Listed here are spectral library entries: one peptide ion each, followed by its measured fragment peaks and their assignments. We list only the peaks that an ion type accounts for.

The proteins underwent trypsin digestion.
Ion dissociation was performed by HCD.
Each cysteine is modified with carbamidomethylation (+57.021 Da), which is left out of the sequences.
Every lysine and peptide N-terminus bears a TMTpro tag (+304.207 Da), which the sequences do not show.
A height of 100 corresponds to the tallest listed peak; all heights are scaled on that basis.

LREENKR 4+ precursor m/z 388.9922
102.056=18 (imm. E)
112.087=39 (imm. R-NH3)
158.093=23 (y1-NH3)
175.119=100 (y1)
305.215=83 (whole tag)
416.747=24 (b4++)
418.299=25 (b1)
490.278=24 (y5++)
559.816=16 (y6-NH3++)
Confidence in the match: 98%

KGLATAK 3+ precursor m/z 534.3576
305.215=89 (whole tag)
369.262=40 (b1++)
451.320=100 (y1)
489.834=40 (b4++)
522.358=80 (y2)
623.406=74 (y3)
694.443=33 (y4)
864.550=57 (y6)
Confidence in the match: 99%

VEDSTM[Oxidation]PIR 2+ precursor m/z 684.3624
175.119=16 (y1)
305.215=4 (whole tag)
368.229=13 (y3-NH3)
376.288=5 (a1)
385.256=7 (y3)
404.283=8 (b1)
468.293=3 (y4-CH4SO)
533.326=4 (b2)
620.358=3 (a3)
648.353=15 (b3)
652.363=100 (parent-CH4SO++)
656.373=35 (y6-CH4SO)
720.372=4 (y6)
735.385=3 (b4)
771.400=7 (y7-CH4SO)
808.438=3 (a5)
818.423=4 (b5-H2O)
836.433=7 (b5)
900.443=7 (y8-CH4SO)
919.470=6 (b6-CH4SO)
983.469=3 (b6)
Confidence in the match: 99%

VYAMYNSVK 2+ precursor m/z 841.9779
305.215=58 (whole tag)
376.288=38 (a1)
404.283=89 (b1)
451.320=100 (y1)
550.389=19 (y2)
567.347=39 (b2)
637.420=23 (y3)
638.383=48 (b3)
751.464=25 (y4)
769.425=47 (b4)
914.526=22 (y5)
932.487=23 (b5)
1045.569=15 (y6)
1046.529=21 (b6)
1133.565=20 (b7)
1279.668=19 (y8)
Confidence in the match: 99%

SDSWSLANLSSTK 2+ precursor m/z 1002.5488
305.214=78 (whole tag)
451.320=100 (y1)
507.274=86 (b2)
552.372=35 (y2)
594.306=36 (b3)
639.400=52 (y3)
726.433=74 (y4)
839.516=33 (y5)
867.417=60 (b5)
953.559=43 (y6)
980.499=42 (b6)
1024.598=53 (y7)
1051.539=53 (b7)
1165.582=49 (b8)
1278.670=33 (b9)
Confidence in the match: 99%